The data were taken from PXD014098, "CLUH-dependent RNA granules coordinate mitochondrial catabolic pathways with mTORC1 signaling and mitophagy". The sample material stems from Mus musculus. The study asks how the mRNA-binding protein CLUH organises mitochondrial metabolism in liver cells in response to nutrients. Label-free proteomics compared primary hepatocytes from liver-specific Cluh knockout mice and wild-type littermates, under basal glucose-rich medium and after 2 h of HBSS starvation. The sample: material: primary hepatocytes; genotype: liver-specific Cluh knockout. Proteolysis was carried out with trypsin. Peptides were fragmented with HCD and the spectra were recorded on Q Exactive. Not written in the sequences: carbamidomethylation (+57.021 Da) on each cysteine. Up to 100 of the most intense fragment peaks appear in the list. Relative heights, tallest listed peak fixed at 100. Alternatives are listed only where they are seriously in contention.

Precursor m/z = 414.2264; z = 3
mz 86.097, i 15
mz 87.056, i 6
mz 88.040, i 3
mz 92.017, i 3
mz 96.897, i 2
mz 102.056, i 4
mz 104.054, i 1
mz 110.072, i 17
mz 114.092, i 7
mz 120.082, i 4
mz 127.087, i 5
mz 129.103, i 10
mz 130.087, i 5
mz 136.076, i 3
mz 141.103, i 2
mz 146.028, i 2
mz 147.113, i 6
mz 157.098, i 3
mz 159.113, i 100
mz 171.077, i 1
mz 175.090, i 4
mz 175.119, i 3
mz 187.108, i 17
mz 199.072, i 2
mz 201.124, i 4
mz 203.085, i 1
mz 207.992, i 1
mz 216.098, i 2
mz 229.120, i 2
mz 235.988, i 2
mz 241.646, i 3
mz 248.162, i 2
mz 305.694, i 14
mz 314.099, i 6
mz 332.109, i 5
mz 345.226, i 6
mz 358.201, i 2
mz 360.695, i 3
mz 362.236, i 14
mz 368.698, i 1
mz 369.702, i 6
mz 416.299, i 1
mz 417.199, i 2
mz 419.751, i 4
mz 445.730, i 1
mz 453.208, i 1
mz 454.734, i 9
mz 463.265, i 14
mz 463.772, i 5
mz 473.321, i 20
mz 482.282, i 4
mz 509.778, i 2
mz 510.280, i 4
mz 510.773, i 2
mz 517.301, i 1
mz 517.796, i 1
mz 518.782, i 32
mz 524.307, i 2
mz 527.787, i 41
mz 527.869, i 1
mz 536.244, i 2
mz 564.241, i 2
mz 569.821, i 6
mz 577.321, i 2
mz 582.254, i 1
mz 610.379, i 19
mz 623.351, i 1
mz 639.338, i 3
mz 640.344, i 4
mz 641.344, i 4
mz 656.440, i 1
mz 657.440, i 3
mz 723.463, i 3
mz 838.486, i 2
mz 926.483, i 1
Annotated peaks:
147.11	y1
416.30	y3
473.32	y4
610.38	y5
305.69	y5²⁺
723.46	y6
362.24	y6²⁺
838.49	y7
419.75	y7²⁺
463.27	y8²⁺
527.79	y9²⁺
577.32	y10²⁺
187.11	b2
129.10	y1-H2O
130.09	y1-NH3
518.78	y9-H2O²⁺
159.11	a2
201.12	internal VE-CO
229.12	internal VE
314.10	internal ESD-H2O
332.11	internal ESD
453.21	internal SDIH
86.10	immonium L/I
88.04	immonium D
102.06	immonium E
110.07	immonium H
Matches: {"SVESDIHGLRK": "very strong, 99%"}
Chemical formula: C52H89N17O18
Explained intensity: 72%
Backbone bonds with an ion: 9 of 10